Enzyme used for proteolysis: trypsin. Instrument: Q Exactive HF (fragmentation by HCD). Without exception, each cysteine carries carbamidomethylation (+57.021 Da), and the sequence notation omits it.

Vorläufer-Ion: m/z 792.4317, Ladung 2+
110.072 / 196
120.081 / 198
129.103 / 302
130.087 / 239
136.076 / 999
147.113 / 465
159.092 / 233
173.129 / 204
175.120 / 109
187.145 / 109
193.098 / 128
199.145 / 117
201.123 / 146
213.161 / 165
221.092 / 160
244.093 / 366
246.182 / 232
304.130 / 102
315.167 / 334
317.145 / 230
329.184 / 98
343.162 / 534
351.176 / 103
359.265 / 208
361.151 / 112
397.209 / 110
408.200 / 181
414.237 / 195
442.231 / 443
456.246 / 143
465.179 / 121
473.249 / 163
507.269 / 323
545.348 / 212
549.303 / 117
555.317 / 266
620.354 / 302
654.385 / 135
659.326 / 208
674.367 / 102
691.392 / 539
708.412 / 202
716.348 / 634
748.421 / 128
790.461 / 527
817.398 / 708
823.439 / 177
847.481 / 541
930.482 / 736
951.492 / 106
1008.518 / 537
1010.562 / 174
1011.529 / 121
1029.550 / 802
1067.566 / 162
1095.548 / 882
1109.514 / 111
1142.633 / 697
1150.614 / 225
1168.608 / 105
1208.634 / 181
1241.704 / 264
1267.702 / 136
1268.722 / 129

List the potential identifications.
- AGDVVIVLTGWRPGSG (confidence 0.99)

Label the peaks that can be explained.
1029.550 → y10
930.482 → y9
817.398 → y8
1142.633 → y11
716.348 → y7
343.162 → b4
442.231 → b5
244.093 → b3
315.167 → a4
555.317 → b6
1241.704 → y12
159.092 → imm. W
317.145 → y4
659.326 → y6
414.237 → a5
473.249 → y5
654.385 → b7
1011.529 → y10-H2O

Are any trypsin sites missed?
No missed cleavages.